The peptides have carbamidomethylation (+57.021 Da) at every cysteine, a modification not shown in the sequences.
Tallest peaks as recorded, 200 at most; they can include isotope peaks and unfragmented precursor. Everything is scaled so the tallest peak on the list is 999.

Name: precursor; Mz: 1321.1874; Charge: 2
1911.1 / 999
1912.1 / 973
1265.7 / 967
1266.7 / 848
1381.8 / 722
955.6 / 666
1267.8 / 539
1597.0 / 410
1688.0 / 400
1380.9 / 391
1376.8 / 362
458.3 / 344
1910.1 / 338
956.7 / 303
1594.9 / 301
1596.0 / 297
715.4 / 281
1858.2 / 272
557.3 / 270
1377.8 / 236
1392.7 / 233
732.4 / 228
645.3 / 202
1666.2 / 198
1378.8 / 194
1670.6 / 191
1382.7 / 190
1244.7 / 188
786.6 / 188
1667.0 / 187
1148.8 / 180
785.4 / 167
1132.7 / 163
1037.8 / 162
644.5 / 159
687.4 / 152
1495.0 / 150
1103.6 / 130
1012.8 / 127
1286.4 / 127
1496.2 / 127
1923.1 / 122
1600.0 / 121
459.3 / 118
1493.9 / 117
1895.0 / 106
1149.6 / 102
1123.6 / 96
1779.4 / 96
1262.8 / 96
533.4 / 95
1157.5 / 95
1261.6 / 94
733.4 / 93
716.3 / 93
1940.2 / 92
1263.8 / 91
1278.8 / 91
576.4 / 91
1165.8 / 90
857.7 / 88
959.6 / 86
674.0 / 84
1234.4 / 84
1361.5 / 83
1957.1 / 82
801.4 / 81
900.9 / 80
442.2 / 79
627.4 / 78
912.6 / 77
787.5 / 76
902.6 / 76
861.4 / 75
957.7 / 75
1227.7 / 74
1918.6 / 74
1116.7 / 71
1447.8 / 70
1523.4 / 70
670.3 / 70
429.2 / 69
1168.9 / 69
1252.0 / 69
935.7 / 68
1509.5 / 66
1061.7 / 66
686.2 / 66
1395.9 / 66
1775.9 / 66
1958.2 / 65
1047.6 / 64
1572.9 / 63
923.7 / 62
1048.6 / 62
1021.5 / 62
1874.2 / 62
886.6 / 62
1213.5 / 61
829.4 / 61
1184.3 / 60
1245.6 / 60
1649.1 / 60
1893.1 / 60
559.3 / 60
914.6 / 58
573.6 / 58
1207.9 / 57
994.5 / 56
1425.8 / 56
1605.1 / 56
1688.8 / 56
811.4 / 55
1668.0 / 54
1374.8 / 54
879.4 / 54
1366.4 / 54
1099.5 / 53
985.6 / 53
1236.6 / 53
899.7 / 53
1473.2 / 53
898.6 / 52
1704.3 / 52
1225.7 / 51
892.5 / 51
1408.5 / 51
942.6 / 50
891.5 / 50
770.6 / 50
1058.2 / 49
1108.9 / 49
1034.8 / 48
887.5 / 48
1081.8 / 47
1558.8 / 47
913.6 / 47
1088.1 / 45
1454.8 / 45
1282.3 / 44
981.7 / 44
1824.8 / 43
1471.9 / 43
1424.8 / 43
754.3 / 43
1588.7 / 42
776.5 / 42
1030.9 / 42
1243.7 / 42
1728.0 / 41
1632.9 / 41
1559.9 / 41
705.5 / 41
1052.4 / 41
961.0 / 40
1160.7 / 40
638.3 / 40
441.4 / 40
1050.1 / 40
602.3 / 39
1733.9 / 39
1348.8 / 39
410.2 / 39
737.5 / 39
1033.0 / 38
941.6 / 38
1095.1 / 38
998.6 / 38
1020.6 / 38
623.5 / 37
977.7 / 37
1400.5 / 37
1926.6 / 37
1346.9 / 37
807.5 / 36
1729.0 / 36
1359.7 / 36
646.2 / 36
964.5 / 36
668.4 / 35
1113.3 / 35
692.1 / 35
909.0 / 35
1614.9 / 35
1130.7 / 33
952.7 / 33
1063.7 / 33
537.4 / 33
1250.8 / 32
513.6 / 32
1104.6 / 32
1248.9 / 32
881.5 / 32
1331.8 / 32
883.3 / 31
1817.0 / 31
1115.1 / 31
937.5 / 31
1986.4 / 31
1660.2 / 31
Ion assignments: 458.3 y4, 557.3 y5 +V, 785.4 y7 +VE, 898.6 y8 +I, 955.6 y9 +G, 1265.7 y12 +PNV, 1380.9 y13 +D, 1493.9 y14 +I, 1594.9 y15 +T, 1910.1 y18 +PFA, 732.4 b8, 829.4 b9 +P, 1047.6 b11 +FA, 1261.6 b13 +TI, 1376.8 b14 +D, 668.4 y6-H2O, 881.5 y8-NH3, 715.4 b8-NH3, 811.4 b9-H2O, 959.6 b10-NH3, 1130.7 b12-H2O, 1243.7 b13-H2O, 1244.7 b13-NH3, 1359.7 b14-NH3, 801.4 a9, 459.3 y4 iso1, 716.3 b8-NH3 iso1, 733.4 b8 iso1, 956.7 y9 iso1, 1245.6 b13-NH3 iso1, 1266.7 y12 iso1, 1377.8 b14 iso1, 1596.0 y15 iso1
Likeliest peptide: AGALAANYPFATIDPNVGIVEVPDAR (prob. 99%)
Modified residues: none | Formula: C119H185N31O37 | Calculated monoisotopic mass: 2640.3548 Da | Precursor mass error: +2.1 ppm | Intensity explained: 32% | Bonds covered: 11 of 25 | Protein match: Ribosome-binding ATPase YchF (ychF, A0A0H3K6X1) | Protein positions: 25-50 | Neutral mass: 2640.360 Da | Residues whose order the peaks leave open: A1-Y8, F10-A11, P15-V17, V20-E21, P23-R26

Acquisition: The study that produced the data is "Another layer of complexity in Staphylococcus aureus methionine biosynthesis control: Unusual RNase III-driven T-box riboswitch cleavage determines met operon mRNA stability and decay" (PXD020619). Sample from Staphylococcus aureus subsp. aureus str. Newman. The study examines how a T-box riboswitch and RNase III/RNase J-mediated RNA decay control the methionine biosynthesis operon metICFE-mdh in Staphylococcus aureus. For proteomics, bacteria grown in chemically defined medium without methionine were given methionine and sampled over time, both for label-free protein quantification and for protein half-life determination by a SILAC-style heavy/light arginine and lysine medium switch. Protein cleavage by trypsin. Fragmentation | CID. MS2 resolution: low (0.5 m/z tolerance).